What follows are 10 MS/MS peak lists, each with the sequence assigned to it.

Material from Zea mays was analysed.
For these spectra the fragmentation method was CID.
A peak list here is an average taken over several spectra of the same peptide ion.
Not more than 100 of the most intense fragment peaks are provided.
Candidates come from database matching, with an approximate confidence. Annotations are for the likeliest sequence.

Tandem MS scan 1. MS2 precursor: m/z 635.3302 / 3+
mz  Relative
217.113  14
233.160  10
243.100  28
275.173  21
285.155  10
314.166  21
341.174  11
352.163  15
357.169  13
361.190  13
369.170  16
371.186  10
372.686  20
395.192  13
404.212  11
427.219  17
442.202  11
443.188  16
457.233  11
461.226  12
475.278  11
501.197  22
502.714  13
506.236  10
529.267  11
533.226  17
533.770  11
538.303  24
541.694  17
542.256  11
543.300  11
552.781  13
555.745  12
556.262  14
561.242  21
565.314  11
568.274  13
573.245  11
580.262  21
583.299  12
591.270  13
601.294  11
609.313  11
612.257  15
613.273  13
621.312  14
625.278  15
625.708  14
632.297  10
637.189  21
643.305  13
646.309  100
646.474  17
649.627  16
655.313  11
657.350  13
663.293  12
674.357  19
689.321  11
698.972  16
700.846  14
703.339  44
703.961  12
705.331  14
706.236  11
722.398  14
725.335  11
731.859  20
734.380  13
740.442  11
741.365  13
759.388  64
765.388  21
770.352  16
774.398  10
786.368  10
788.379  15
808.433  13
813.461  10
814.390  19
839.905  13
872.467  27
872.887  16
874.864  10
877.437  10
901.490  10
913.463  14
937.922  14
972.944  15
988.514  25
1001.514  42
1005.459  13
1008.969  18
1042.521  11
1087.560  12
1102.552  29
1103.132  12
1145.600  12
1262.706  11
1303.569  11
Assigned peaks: y2 (275.17); y3 (404.21); y6 (759.39); y7 (872.47); y8 (1001.51); y9 (1102.55); y10^2 (601.29); b6 (646.31); b7 (703.34); b11 (1145.60); y6-H2O (741.37); y6-H2O^2 (371.19); y11-NH3^2 (621.31); a2 (233.16); internal QGV (285.16)
Shortlist:
  LFDAAQGVTELLNQEQK, confident
Formula: C83H134N22O29
Monoisotopic mass: 1902.9687 Da
Bonds covered: 8 of 16

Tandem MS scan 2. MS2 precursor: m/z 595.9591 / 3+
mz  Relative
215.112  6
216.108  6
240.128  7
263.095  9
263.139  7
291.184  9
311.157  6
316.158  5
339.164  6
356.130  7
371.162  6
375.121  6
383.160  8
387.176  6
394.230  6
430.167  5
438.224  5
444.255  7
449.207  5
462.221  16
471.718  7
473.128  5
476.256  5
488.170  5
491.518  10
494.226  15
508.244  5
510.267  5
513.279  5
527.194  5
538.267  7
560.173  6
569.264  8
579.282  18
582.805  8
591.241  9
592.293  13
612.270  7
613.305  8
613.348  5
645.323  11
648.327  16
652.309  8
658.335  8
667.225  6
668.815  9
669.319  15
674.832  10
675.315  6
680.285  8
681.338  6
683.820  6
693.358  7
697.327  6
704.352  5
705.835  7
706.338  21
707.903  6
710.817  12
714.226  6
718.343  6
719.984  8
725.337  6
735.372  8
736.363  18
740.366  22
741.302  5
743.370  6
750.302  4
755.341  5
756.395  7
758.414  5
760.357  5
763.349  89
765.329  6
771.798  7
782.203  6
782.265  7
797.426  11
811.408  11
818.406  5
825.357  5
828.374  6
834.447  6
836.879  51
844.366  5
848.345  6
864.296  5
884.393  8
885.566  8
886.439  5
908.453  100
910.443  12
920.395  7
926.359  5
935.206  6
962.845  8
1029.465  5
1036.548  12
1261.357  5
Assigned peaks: y4 (494.23); y6 (740.37); y7 (811.41); y8 (908.45); y9 (1036.55); y10^2 (582.81); y11^2 (648.33); y12^2 (705.84); y13^2 (763.35); y14^2 (836.88); b6 (750.30); y2-NH3 (215.11); y9-NH3^2 (510.27); y12-NH3^2 (697.33); y14-NH3^2 (828.37); b9-NH3 (1029.47); internal PAF (316.16); internal KPAF (444.26)
Shortlist:
  IFDN[Deamidated]MQKPAFVFDGR, confident
Formula: C82H120N20O23S
Monoisotopic mass: 1784.8556 Da
Bonds covered: 10 of 14

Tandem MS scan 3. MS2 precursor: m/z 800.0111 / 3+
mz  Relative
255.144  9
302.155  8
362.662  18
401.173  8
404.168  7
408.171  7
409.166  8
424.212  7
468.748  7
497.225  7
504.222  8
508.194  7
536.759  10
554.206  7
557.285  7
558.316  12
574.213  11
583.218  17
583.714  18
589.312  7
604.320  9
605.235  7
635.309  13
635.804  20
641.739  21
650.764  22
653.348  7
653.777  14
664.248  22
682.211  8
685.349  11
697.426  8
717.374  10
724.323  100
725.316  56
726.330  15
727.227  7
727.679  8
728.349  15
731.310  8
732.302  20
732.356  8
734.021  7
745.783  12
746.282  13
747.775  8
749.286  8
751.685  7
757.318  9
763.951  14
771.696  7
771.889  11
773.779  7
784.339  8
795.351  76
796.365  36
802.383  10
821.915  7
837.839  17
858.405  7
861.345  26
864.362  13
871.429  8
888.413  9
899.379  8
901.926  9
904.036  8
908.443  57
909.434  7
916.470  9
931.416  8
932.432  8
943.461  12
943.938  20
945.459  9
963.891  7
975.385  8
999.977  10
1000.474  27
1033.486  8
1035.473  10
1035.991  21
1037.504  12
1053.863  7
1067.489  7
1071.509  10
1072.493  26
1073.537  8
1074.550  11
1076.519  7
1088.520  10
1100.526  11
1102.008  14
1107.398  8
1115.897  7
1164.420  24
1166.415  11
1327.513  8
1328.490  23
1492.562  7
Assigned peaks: y3 (409.17); y6 (724.32); y6^2 (362.66); y7 (795.35); y8 (908.44); y9 (1071.51); b7 (861.35); b9 (1107.40); b9^2 (554.21); b10 (1164.42); b11 (1327.51); b11^2 (664.25); b12^2 (745.78); b14^2 (837.84); b8-NH3 (975.39); b10-NH3^2 (574.21); internal GYYI (497.23); y6 isotope (725.32); y6 2nd isotope (726.33); b12^2 isotope (746.28); y7 isotope (796.37); y8 isotope (909.43)
Shortlist:
  HYSLDNMMDGYYIAPAFM[Oxidation]DK, probable
Formula: C107H152N24O33S3
Monoisotopic mass: 2397.0116 Da
Bonds covered: 8 of 19

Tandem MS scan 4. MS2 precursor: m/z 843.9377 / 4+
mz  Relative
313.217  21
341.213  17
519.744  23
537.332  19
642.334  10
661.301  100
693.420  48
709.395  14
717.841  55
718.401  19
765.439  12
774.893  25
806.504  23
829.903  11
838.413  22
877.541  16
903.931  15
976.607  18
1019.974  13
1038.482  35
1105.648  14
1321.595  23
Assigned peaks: y9 (1038.48); y9^2 (519.74); y12 (1321.60); y12^2 (661.30); y13^2 (717.84); y15^2 (838.41); y16^2 (903.93); y18^2 (1019.97); b4 (341.21); b6 (537.33); b8 (693.42); b9 (806.50); b10 (877.54); b11 (976.61); b12 (1105.65); y15-NH3^2 (829.90); a4 (313.22)
Shortlist:
  LGGIPVGVIAVETQTMMQLIPADPGQLDSHER, probable
Formula: C146H242N40O47S2
Monoisotopic mass: 3371.7217 Da
Bonds covered: 13 of 31

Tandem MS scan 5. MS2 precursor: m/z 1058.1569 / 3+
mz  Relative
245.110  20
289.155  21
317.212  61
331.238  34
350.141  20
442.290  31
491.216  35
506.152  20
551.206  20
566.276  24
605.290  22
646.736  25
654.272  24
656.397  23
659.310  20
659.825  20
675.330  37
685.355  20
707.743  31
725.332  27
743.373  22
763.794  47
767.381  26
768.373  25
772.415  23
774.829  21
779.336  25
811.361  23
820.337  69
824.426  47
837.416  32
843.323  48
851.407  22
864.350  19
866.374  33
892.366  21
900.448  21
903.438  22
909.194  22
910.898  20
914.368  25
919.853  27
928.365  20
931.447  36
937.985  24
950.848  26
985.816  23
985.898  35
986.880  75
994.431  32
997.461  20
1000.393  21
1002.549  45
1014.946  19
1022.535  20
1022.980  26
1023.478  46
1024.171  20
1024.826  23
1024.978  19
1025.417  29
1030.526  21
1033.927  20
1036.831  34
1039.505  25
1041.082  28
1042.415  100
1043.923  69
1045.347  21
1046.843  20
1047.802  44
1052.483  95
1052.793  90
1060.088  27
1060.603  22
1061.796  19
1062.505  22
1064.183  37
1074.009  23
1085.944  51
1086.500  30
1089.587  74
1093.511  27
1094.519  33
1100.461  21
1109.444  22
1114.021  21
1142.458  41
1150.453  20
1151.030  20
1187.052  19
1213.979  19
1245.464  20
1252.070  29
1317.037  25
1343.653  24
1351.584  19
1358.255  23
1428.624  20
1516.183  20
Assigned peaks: y3 (317.21); y9 (1002.55); y10 (1089.59); y14^2 (767.38); b8 (994.43); b9 (1109.44); b13^2 (763.79); b14^2 (820.34); b16^2 (928.37); b17^2 (985.90); b18^2 (1042.42); b19^2 (1085.94); b20^2 (1150.45); b25^2 (1428.62); y19-H2O^2 (1023.48); b16-NH3^2 (919.85); b18-NH3^2 (1033.93); prec-NH3^3 (1052.48)
Shortlist:
  IHHDAQYEDAGC[Carbamidomethyl]EISEDLSEC[Carbamidomethyl]GLIIGIK, probable
Formula: C134H210N36O49S2
Monoisotopic mass: 3171.4489 Da
Bonds covered: 10 of 27

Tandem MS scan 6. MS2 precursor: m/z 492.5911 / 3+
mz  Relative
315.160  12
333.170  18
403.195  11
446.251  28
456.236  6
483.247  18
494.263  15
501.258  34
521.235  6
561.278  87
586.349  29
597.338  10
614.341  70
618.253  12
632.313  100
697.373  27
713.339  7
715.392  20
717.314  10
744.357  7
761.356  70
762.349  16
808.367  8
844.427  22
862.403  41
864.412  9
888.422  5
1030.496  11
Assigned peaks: y3 (333.17); y4 (446.25); y5 (561.28); y6 (632.31); y7 (761.36); y8 (862.40); b5 (501.26); b6 (614.34); b7 (715.39); b8 (844.43); b10 (1030.50); y3-H2O (315.16); b5-H2O (483.25); b7-H2O (697.37); a6 (586.35); y7 isotope (762.35)
Shortlist:
  KSVGELTEADLEGK, confident
Formula: C62H106N16O25
Monoisotopic mass: 1474.7515 Da
Bonds covered: 7 of 13

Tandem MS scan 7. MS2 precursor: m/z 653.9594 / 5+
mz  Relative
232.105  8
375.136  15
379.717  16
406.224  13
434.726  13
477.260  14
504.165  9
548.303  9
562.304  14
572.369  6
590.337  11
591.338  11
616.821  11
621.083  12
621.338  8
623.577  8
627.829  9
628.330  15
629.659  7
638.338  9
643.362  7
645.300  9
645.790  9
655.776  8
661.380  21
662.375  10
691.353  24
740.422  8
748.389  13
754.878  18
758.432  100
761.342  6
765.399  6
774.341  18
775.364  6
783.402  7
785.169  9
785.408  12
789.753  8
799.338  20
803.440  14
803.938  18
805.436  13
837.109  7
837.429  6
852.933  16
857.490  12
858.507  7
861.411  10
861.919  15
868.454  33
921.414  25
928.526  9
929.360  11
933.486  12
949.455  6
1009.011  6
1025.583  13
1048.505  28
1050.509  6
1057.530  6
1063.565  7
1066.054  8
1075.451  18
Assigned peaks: y4 (406.22); y5 (477.26); y6 (590.34); y7 (661.38); y8 (758.43); y8^2 (379.72); y9 (857.49); y10 (928.53); y11 (1025.58); y16^2 (803.44); y18^3 (621.34); y22^3 (785.41); y29^5 (628.33); b5 (572.37); b11^2 (638.34); b16^3 (629.66); y7-H2O (643.36); y8-H2O (740.42); b10-NH3^2 (548.30); b18-NH3^2 (1048.51); y7 isotope (662.38); y16^2 isotope (803.94); y9 isotope (858.51)
Shortlist:
  KLTTKPNESLYEQKPEEPKPAVPALAASTK, probable
Formula: C146H241N37O47
Monoisotopic mass: 3264.7606 Da
Bonds covered: 15 of 29

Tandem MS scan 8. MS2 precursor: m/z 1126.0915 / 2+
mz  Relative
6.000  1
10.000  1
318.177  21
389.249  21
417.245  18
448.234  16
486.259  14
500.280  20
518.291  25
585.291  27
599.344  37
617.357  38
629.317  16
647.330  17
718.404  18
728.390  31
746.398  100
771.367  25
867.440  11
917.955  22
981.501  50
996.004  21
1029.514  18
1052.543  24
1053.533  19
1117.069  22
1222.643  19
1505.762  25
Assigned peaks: y4 (448.23); y5 (585.29); y6 (771.37); y8 (981.50); y9 (1052.54); y11 (1222.64); y14 (1505.76); y16^2 (867.44); y17^2 (917.96); y19^2 (996.00); b3 (318.18); b4 (417.25); b5 (518.29); b6 (617.36); b7 (746.40); b10 (1029.51); b5-H2O (500.28); b6-H2O (599.34); b7-H2O (728.39); a4 (389.25); a7 (718.40); prec-H2O^2 (1117.07); y9 isotope (1053.53)
Shortlist:
  LFGVTVEPADGLAPIWHSDVK, confident
Formula: C105H159N25O30
Monoisotopic mass: 2250.1685 Da
Bonds covered: 12 of 20

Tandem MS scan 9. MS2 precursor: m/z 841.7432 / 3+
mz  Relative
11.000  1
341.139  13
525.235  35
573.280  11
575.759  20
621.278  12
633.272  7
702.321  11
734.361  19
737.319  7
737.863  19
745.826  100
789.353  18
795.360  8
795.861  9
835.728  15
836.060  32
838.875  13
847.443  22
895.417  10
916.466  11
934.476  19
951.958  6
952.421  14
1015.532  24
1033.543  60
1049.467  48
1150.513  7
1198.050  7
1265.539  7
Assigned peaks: y4 (573.28); y5 (702.32); y6 (789.35); y7 (952.42); y8 (1049.47); y8^2 (525.24); y9 (1150.51); y9^2 (575.76); y10 (1265.54); y10^2 (633.27); y12^2 (745.83); y13^2 (795.36); y14^2 (838.88); y15^2 (895.42); y16^2 (951.96); y20^2 (1198.05); b5 (621.28); b6 (734.36); b7 (847.44); b8 (934.48); b9 (1033.54); b13^2 (737.86); y12-NH3^2 (737.32); b8-H2O (916.47); b9-H2O (1015.53); prec-H2O^3 (835.73); prec-NH3^3 (836.06); internal PQD (341.14); y13^2 isotope (795.86)
Shortlist:
  KAEEYLLSVPQDTPYSEFNHR, confident
Formula: C113H167N29O37
Monoisotopic mass: 2522.2078 Da
Bonds covered: 13 of 20

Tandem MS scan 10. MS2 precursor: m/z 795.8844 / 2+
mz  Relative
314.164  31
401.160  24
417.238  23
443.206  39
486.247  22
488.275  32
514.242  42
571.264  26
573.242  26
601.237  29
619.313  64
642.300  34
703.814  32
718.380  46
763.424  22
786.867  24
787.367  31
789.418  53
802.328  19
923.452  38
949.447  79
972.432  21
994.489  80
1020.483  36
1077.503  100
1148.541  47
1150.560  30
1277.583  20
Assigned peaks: y3 (417.24); y4 (488.28); y5 (619.31); y6 (718.38); y7 (789.42); y8 (949.45); y9 (1020.48); y10 (1077.50); y11 (1148.54); y12 (1277.58); y13^2 (703.81); b3 (314.16); b4 (443.21); b5 (514.24); b6 (571.26); b7 (642.30); b8 (802.33); b10 (972.43); a5 (486.25); prec-H2O^2 (786.87); prec-NH3^2 (787.37); internal AEEA (401.16)
Shortlist:
  LAEEAGAC[Carbamidomethyl]AVMALER, confident
Formula: C65H111N19O23S2
Monoisotopic mass: 1589.7542 Da
Bonds covered: 11 of 14